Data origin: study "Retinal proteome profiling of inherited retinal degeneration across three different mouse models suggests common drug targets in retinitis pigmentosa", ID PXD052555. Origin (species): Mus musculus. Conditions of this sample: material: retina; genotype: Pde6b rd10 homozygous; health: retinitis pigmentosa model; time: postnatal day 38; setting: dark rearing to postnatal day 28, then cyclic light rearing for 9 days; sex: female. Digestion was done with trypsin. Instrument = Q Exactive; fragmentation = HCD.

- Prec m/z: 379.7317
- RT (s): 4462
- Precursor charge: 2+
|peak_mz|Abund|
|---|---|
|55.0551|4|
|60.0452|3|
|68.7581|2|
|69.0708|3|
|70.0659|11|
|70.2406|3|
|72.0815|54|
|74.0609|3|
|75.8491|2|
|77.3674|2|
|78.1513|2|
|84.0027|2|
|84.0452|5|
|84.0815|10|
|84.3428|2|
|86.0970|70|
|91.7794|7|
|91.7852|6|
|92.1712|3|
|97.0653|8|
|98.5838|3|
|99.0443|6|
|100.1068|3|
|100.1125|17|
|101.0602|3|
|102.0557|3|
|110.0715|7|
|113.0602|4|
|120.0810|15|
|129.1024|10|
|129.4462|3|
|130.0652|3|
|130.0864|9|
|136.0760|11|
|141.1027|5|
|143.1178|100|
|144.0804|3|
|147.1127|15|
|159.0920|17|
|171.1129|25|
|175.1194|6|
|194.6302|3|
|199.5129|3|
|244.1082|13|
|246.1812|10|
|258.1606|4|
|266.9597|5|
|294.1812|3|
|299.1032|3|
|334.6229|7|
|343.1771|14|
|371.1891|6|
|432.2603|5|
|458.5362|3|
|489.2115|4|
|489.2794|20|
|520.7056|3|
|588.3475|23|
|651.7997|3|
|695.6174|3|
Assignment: GLVGWVK, probability 0.98
Calculated mass: 757.4487 Da; Precursor error: +0.2 ppm; Matched intensity: 65%; Backbone bonds with an ion: 5 of 6; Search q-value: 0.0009; Source protein: Acylphosphatase-2 (Acyp2, P56375); Order taken from the database: G1-L2
Peaks accounted for: 147.11 [y(1)], 246.18 [y(2)], 432.26 [y(3)], 489.28 [y(4)], 588.35 [y(5)], 171.11 [b(2)], 129.10 [y(1)-H2O], 130.09 [y(1)-NH3], 143.12 [a(2)], 244.11 [GW internal], 343.18 [VGW internal], 72.08 [imm. V], 84.08 [imm. K-NH3], 86.10 [imm. L/I], 159.09 [imm. W]